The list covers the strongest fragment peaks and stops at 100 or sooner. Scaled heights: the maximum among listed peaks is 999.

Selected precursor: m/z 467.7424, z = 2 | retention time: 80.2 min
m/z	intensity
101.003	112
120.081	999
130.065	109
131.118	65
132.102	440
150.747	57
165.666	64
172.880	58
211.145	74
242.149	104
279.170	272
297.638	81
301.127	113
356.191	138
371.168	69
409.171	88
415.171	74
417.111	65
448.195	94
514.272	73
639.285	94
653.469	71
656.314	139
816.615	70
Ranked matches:
- LQNWNFL, 0.95
Molecular formula: C45H63N11O11 | Mass error: -0.6 ppm | Matched intensity: 70% | Backbone bonds with an ion: 4 of 6 | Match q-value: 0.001 | Protein: Sodium-dependent phosphate transport protein 2B (SLC34A2, O95436) | Location: 587-593 | Protein's organism: Homo sapiens | Precursor neutral mass: 933.470 Da
Interpreted peaks: {"y1": 132.102, "y2": 279.170, "b2": 242.149, "b3": 356.191, "b5": 656.314, "b5-NH3": 639.285, "internal-NW": 301.127, "internal-NWN": 415.171, "internal-WNF": 448.195, "immonium F": 120.081}

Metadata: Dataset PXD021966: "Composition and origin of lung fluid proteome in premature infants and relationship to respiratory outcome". Organism: Homo sapiens. Sample details: material: tracheal aspirate; clinical group: intubated premature infant with lung injury. Proteins were digested with trypsin. Instrument used: Q Exactive. Fragmentation used: HCD.